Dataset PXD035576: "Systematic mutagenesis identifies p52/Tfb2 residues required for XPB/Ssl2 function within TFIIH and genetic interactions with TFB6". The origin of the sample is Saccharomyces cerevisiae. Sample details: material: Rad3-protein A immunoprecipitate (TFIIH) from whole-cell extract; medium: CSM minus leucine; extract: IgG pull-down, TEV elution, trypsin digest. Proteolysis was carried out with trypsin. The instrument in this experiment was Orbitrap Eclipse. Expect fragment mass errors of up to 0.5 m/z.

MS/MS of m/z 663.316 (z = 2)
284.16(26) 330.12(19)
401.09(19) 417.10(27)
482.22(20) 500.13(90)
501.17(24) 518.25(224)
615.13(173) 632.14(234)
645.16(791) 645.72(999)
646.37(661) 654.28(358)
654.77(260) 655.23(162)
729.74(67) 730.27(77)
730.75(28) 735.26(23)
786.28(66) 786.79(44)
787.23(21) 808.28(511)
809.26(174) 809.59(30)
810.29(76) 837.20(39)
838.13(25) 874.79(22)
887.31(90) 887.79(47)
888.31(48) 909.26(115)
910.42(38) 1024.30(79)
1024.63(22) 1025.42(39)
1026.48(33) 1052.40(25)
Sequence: STLDTPSATM(+15.99)SAK (90%)
Molecular formula: C53H92N14O23S
Theoretical neutral mass: 1324.6180 Da
Protein match: Cyclin CCL1 (CCL1, P37366)
Position in protein: 10-22
Protein's organism: Saccharomyces cerevisiae
Order not shown by the fragments: S1-L3, S7-K13
Assignments:
| m/z | ion |
|---|---|
| 808.28 | y8 |
| 909.26 | y9 |
| 1024.30 | y10 |
| 417.10 | b4 |
| 518.25 | b5 |
| 615.13 | b6 |
| 284.16 | b3-H2O |
| 500.13 | b5-H2O |
| 654.28 | p-H2O 2+ |
| 501.17 | b5-H2O isotope |
| 809.26 | y8 isotope |
| 910.42 | y9 isotope |